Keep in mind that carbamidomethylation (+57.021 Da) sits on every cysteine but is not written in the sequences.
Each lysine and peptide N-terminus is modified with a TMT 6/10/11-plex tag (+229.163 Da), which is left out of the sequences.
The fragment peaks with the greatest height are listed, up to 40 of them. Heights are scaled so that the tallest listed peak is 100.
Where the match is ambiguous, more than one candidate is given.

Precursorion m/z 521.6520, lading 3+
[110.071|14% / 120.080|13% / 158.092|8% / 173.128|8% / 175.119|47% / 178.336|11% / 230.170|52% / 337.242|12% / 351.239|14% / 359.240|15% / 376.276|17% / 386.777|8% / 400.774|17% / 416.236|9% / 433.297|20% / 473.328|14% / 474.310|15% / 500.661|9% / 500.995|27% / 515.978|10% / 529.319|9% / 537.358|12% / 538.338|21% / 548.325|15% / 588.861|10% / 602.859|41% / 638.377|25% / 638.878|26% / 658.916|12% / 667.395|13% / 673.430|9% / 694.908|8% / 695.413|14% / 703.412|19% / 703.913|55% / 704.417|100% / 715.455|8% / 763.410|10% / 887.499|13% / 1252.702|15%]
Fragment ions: 120.080: imm(F); 158.092: y1-NH3; 175.119: y1; 230.170: tag ion; 351.239: b2²⁺; 359.240: y3; 400.774: b3²⁺; 474.310: b4²⁺; 515.978: precursor-NH3³⁺; 538.338: b5²⁺; 602.859: b6²⁺; 638.377: b7²⁺; 638.878: b7²⁺ isotope; 763.410: y6
Leading candidate: NKVFQEALR
Estimated probability: 0.99
Modifications: only the fixed ones
Formula: C65[13C]8H121N17[15N]2O18
Calculated monoisotopic mass: 1561.9346 Da
Bond coverage: 7 of 8
Protein: Protein unc-45 homolog A (UNC45A, Q9H3U1)
Protein positions: 125-133
Residues whose order the peaks leave open: N1-K2

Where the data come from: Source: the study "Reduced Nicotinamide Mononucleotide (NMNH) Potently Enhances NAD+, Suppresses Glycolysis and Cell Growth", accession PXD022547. The sample was obtained from Homo sapiens. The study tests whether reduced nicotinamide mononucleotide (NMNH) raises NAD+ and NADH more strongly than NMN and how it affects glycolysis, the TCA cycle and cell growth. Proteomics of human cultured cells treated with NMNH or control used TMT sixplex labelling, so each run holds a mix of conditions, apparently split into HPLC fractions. Sample conditions: material: cultured cells. The proteins were cleaved with trypsin. Instrument = Orbitrap Fusion Lumos; fragmentation = HCD.